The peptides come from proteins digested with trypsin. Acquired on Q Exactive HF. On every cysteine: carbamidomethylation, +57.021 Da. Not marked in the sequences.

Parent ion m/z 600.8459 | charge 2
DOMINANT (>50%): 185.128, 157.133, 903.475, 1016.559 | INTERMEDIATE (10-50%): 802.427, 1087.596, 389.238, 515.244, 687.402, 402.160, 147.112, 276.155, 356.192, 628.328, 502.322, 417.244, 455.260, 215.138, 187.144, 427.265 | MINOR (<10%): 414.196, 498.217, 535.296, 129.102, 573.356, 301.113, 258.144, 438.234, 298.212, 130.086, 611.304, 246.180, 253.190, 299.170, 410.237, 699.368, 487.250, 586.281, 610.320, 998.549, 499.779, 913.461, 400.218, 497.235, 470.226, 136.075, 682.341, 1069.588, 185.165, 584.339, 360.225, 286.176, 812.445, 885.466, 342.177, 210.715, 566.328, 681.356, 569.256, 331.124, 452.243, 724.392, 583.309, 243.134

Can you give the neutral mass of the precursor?
1199.677 Da, which is the difference m/z − 1.00728 multiplied by 2.

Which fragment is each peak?
y1 +K = 147.112, y2 +E = 276.155, y3 +I = 389.238, y4 +I = 502.322, y5 +A = 573.356, y6 +N = 687.402, y7 +D = 802.427, y8 +T = 903.475, y8^2 = 452.243, y9 +L = 1016.559, y10 +A = 1087.596, b2 +IA = 185.128, b3 +L = 298.212, b6 +TDN = 628.328, b7 +A = 699.368, b8 +I = 812.445, y1-H2O = 129.102, y1-NH3 = 130.086, y2-H2O = 258.144, y8-H2O = 885.466, y9-H2O = 998.549, y9-H2O^2 = 499.779, y10-H2O = 1069.588, y10-H2O^2 = 535.296, b6-H2O = 610.320, b6-NH3 = 611.304, b7-H2O = 681.356, b7-NH3 = 682.341, a2 = 157.133, int. LT-CO = 187.144, int. LT = 215.138, int. IE = 243.134, int. ALT = 286.176, int. NAI = 299.170, int. DNA = 301.113, int. TDN = 331.124, int. TDNA = 402.160, int. DNAI = 414.196

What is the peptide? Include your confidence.
1. IALTDNAIIEK (confidence 0.99)

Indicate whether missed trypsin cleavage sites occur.
Count: 0.

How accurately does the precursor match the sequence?
The mass error is +0.9 ppm, as the calculated m/z is 600.8454.

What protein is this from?
Large ribosomal subunit protein uL30 (LOC116297251, A0A6P8I9H4, Actinia tenebrosa), residues 164 to 174.

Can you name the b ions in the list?
b2, b3, b6, b7 and b8.